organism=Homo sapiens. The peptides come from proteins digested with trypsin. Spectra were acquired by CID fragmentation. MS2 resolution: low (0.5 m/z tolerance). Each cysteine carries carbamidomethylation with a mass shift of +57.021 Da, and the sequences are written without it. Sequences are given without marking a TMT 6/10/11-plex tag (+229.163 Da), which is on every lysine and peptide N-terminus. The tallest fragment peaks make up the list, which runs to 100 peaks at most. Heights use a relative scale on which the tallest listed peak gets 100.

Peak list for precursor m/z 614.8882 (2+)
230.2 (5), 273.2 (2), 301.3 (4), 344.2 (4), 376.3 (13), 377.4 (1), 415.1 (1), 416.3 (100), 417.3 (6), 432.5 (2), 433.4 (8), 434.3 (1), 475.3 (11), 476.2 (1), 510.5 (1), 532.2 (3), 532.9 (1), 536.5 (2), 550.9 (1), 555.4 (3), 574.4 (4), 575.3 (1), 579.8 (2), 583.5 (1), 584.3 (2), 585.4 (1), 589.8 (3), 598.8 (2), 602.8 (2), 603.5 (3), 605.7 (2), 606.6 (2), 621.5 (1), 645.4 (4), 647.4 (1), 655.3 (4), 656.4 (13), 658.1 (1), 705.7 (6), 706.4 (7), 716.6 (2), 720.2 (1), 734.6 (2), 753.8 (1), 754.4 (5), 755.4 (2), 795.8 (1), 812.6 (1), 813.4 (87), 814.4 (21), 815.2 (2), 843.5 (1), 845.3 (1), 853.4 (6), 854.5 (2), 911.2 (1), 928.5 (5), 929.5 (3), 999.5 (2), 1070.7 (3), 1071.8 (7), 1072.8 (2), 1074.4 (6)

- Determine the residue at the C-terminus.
  K = lysine.

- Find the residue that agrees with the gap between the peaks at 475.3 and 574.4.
  Taking the difference yields 99.1, in agreement with valine (V), residue mass 99.1.

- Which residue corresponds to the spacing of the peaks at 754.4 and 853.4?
  The residue mass of valine (V) is 99.1, which matches the gap of 99.0.

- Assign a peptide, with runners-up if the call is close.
  ADPAAVVK [99%]

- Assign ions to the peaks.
  416.3 = b2+, 813.4 = y6+, 814.4 = y6+ M+1, 376.3 = y1+, 475.3 = y2+, 853.4 = b7+, 417.3 = b2+ M+1, 754.4 = b6+, 928.5 = y7+, 301.3 = b1+, 574.4 = y3+, 655.3 = b5+, 645.4 = y4+, 929.5 = y7+ M+1, 273.2 = a1+, 584.3 = b4+, 854.5 = b7+ M+1, 755.4 = b6+ M+1, 476.2 = y2+ M+1, 575.3 = y3+ M+1, 377.4 = y1+ M+1

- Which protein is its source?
  Actin filament-associated protein 1 (AFAP1, Q8N556), residues 537 to 544.

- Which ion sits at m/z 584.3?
  The ion b4+ gives the peak at m/z 584.3; it corresponds to the first 4 residues (ADPA), charge 1+.